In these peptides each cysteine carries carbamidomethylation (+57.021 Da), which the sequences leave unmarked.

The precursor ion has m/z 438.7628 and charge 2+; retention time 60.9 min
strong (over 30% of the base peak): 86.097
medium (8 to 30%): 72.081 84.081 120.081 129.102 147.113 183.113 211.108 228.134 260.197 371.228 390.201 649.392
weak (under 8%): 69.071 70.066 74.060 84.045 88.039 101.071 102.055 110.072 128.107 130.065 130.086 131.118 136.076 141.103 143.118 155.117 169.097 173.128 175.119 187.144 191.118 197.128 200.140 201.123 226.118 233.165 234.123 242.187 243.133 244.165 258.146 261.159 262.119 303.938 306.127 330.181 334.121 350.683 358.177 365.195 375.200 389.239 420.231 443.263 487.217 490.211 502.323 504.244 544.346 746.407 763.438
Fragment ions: 147.113 y1 +K, 260.197 y2 +I, 389.239 y3 +E, 502.323 y4 +L, 649.392 y5 +F, 763.438 y6 +N, 228.134 b2 +LN, 375.200 b3 +F, 129.102 y1-H2O, 130.086 y1-NH3, 242.187 y2-H2O, 371.228 y3-H2O, 746.407 y6-NH3, 211.108 b2-NH3, 358.177 b3-NH3, 200.140 a2, 233.165 internal FL-CO, 234.123 internal NF-CO, 243.133 internal LE, 261.159 internal FL, 262.119 internal NF, 390.201 internal FLE, 504.244 internal NFLE, 84.045 E-H2O immonium, 84.081 K-NH3 immonium, 86.097 L/I immonium, 102.055 E immonium, 120.081 F immonium
Matches:
  LNFLEIK: 99%
Modified residues: none; Chemical formula: C42H69N9O11; Calculated monoisotopic mass: 875.5117 Da; Precursor error: -0.7 ppm; Backbone bonds with an ion: 6 of 6; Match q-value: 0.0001; Protein: Myosin-binding protein C, fast-type (Mybpc2, Q5XKE0); Residues: 518-524; Order taken from the database: none

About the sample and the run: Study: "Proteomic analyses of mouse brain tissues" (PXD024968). Biological source: Mus musculus. The proteins underwent trypsin digestion. Acquired on Q Exactive HF with HCD.